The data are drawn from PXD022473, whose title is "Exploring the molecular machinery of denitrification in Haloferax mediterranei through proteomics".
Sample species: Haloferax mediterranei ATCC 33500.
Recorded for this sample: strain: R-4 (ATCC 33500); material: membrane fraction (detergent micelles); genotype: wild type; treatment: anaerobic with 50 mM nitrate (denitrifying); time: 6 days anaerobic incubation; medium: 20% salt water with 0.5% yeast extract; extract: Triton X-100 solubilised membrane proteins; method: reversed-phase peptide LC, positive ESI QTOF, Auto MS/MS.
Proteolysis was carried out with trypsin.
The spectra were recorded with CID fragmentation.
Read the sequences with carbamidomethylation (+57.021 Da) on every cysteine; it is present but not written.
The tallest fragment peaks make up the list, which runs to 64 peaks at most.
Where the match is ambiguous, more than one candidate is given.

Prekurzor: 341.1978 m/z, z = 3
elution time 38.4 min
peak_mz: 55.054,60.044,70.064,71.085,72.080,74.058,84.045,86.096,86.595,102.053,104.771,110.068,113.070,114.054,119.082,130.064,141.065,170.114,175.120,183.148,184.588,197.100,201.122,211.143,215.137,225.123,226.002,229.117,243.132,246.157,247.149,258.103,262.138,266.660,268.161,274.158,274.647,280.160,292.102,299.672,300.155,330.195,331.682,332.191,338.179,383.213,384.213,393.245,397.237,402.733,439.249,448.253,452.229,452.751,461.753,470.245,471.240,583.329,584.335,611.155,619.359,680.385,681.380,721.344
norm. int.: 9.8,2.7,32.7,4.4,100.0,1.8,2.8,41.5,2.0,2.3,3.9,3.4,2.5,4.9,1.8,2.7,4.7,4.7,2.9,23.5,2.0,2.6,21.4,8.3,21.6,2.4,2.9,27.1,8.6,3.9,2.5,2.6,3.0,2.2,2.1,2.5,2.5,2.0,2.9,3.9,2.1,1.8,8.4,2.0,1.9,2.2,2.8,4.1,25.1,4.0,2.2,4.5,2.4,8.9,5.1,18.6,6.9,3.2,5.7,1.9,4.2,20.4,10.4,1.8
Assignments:
60.044: imm S
70.064: imm P
72.080: imm V
84.045: imm E-H2O
86.096: imm L/I
175.120: y1
183.148: int(IP-CO)
201.122: a2
211.143: int(IP)
215.137: int(EI-CO)
225.123: int(EI-H2O)
229.117: b2
243.132: int(EI)
246.157: y2
338.179: int(LSH)
383.213: y3
397.237: y7++
439.249: b4
452.229: y4-H2O
452.751: y8-H2O++
461.753: y8++
470.245: y4
583.329: y5
680.385: y6
Plausible peptides:
- VEIPLSHAR (confidence 99%)
Modified residues: none | Calculated mass: 1020.5716 Da | Error: -0.1 ppm